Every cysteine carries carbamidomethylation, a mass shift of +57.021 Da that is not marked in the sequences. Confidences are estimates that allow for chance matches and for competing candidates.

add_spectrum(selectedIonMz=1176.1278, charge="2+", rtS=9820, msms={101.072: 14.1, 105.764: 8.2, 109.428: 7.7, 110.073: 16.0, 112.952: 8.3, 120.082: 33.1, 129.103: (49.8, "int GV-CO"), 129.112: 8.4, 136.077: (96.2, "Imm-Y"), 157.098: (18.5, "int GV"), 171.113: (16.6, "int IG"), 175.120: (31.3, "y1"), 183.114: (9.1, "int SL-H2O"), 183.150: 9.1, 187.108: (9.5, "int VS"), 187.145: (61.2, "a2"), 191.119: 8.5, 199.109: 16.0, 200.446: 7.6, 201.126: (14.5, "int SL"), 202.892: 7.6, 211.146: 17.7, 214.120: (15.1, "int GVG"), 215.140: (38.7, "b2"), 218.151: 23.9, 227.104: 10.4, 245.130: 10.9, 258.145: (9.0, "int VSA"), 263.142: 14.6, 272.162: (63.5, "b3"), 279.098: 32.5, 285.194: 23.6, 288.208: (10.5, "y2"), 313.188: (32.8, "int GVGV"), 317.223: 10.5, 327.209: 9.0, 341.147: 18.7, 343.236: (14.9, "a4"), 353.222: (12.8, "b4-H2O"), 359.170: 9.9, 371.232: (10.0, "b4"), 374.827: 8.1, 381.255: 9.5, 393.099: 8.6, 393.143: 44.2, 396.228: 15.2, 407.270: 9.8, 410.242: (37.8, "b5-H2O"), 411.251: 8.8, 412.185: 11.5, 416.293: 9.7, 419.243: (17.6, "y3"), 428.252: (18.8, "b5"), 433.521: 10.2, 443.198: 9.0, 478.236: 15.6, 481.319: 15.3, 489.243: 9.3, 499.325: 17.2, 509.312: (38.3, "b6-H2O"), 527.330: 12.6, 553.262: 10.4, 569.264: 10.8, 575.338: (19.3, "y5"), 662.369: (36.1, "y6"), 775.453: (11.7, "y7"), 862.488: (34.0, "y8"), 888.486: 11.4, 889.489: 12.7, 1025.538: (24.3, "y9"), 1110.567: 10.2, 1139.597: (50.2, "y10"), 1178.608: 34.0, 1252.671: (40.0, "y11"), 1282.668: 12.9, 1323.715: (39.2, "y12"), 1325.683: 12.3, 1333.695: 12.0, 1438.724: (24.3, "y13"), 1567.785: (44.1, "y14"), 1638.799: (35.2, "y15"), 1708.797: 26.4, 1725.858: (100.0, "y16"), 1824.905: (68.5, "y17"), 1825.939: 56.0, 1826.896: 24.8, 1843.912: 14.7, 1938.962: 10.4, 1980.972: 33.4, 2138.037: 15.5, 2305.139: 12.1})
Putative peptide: TIGVGVVSAEDALNYSLSGVMLR
Confidence: almost certain
Modifications: none | Formula: C102H171N27O34S | Matched intensity: 57% | Bonds covered: 20 of 22 | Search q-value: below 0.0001 | Species: Candida albicans | Observed mass: 2350.241 Da

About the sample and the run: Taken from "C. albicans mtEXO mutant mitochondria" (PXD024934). The sample under study is from Candida albicans. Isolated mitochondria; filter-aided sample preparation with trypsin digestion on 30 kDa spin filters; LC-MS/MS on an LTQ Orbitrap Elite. Recorded for this sample: material: isolated mitochondria; extract: FASP trypsin digest. Peptides were produced with trypsin as the protease. Recorded with HCD fragmentation (instrument: LTQ Orbitrap Elite).